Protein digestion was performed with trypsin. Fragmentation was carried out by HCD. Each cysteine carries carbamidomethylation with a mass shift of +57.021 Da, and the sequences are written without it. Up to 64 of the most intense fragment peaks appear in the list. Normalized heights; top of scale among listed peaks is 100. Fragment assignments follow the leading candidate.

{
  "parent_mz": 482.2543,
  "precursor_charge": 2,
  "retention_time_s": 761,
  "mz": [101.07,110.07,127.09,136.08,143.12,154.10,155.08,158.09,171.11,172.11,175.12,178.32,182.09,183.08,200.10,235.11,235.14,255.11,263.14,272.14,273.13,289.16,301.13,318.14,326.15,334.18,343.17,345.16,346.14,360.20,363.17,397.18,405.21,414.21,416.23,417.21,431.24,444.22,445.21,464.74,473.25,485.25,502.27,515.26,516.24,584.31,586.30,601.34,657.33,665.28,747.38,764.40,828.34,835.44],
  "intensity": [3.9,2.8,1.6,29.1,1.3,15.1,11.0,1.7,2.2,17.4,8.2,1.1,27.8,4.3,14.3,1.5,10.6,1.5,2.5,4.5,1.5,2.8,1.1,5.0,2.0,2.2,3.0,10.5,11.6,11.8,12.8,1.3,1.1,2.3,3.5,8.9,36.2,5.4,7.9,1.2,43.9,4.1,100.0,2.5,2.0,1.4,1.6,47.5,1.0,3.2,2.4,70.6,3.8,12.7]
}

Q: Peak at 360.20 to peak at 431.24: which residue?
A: The difference is 71.04, which corresponds to alanine (A), residue mass 71.04.

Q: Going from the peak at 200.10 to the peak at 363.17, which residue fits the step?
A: The residue matching the gap of 163.07 is tyrosine (Y), residue mass 163.06.

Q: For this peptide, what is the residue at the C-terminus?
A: Arginine, i.e. R.

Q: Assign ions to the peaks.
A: 502.27 = y5 | 764.40 = y7 | 601.34 = y6 | 473.25 = prec-H2O^2+ | 431.24 = y4 | 136.08 = imm(Y) | 182.09 = b2-H2O | 172.11 = a2 | 200.10 = b2 | 363.17 = b3 | 835.44 = y8 | 360.20 = y3 | 346.14 = b3-NH3 | 235.14 = int(YV-CO) | 345.16 = b3-H2O | 175.12 = y1 | 445.21 = b4-NH3 | 444.22 = b4-H2O | 272.14 = y2-NH3 | 183.08 = b2-NH3 | 485.25 = y5-NH3 | 101.07 = a1 | 343.17 = y3-NH3 | 289.16 = y2 | 515.26 = b5-H2O | 263.14 = int(YV) | 747.38 = y7-NH3 | 414.21 = y4-NH3 | 171.11 = int(VA) | 334.18 = int(AYV) | 516.24 = b5-NH3 | 158.09 = y1-NH3 | 586.30 = b6-H2O | 235.11 = int(AY) | 584.31 = y6-NH3 | 143.12 = int(VA-CO) | 405.21 = int(AYVA) | 657.33 = b7-H2O

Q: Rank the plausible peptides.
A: QAYVAAANR (prob. 99%)

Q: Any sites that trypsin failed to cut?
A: No, none.

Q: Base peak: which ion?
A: Peak m/z 502.27 -> y5: the last 5 residues (AAANR), charge 1+.

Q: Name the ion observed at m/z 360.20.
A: The annotation at m/z 360.20 is y3, which stands for the last 3 residues (ANR), charge 1+.